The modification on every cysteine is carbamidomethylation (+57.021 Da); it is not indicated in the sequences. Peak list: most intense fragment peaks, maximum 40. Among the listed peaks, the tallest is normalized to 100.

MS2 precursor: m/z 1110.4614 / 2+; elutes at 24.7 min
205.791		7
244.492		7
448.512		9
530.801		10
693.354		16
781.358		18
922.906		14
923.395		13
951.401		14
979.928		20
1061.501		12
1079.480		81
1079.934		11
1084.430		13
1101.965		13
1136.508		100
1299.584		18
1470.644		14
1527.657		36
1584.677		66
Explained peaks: 781.358: y9, 1079.480: y13, 1136.508: y14 +G, 1299.584: y15 +Y, 1470.644: y17 +GN, 1527.657: y18 +G, 1584.677: y19 +G, 922.906: y21²⁺ +PY, 951.401: y22²⁺ +G, 979.928: y23²⁺ +G, 1084.430: b11, 1101.965: prec-NH3²⁺
Top candidate: NM(ox)GGPYGGGNYGPGGSGGSGGYGGR(me)
Posterior probability: 0.90
Could also be: nothing close
Modifications: oxidation on M2 and methylation on R25
Elemental formula: C91H130N30O34S
Precursor mass error: -0.2 ppm
Explained intensity: 82%
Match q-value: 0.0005
Source protein: Heterogeneous nuclear ribonucleoproteins A2/B1 (HNRNPA2B1, P22626)
Position in protein: 326-350
Observed mass: 2218.908 Da
Order not fixed by the main ion series: N1-M2, P5-Y6, G9-N10, P13-S16, G17-R25

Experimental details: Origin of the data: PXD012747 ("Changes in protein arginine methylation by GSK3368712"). Sample origin: Homo sapiens. The protein sample was treated with trypsin for digestion. Fragmentation mode: HCD.